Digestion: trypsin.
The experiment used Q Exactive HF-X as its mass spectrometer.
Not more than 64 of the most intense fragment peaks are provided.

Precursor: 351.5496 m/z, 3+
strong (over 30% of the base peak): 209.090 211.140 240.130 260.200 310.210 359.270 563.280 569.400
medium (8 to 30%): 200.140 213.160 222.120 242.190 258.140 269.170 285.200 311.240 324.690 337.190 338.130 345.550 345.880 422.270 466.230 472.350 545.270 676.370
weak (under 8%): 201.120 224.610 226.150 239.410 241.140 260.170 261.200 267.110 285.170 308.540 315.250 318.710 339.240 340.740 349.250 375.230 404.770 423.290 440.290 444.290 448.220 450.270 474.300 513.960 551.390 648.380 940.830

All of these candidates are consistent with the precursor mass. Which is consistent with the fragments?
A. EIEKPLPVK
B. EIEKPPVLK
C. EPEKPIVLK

Option C.

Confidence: secure
Assignments: 260.200 is y2, 359.270 is y3, 472.350 is y4, 569.400 is y5, 285.200 is y5 2+, 349.250 is y6 2+, 340.740 is y6-NH3 2+, 404.770 is y7-H2O 2+, 209.090 is b2-H2O, 338.130 is b3-H2O, 466.230 is b4-H2O, 563.280 is b5-H2O, 676.370 is b6-H2O, 345.550 is precursor-H2O 3+, 345.880 is precursor-NH3 3+, 213.160 is internal-IV, 310.210 is internal-PIV, 339.240 is internal-KPI